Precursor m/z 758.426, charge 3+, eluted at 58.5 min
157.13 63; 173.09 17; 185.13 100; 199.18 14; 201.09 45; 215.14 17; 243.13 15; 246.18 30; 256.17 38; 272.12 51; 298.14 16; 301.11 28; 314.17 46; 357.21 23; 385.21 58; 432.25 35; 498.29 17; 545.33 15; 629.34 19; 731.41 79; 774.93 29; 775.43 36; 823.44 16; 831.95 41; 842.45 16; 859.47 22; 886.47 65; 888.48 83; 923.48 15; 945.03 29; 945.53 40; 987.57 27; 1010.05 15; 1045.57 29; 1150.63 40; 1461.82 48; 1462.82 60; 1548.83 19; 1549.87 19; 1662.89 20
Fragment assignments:
185.13	b2
888.48	y15^2
731.41	y6
157.13	a2
1462.82	y12+i
385.21	b4
272.12	internal AAE
1461.82	y12
314.17	internal AEI
201.09	internal AE
831.95	y14^2
1150.63	y9
945.53	y16^2+i
256.17	b3
775.43	y13^2+i
432.25	y4
246.18	y2
774.93	y13^2
945.03	y16^2
987.57	y8
357.21	y3-18
859.47	y7
1662.89	y14
1548.83	y13
173.09	internal AE-28
498.29	b5
215.14	internal TL
823.44	y14-17^2
842.45	y7-17
545.33	y5
243.13	internal EI
Rank 1: IAAEILNSPTLYKQWLGEVK
Chance of being right: 99%
Theoretical neutral mass: 2272.2467 Da
Matched intensity: 84%
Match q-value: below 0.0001
From protein: Aspartate aminotransferase (FUG_LOCUS296850, A0A4U9FAG3)
Taxon: Gibberella zeae
Measured neutral mass: 2272.256 Da

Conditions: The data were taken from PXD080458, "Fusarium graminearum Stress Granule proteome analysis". Source species: Fusarium graminearum. Proteins were cut into peptides with trypsin. Run on Q Exactive.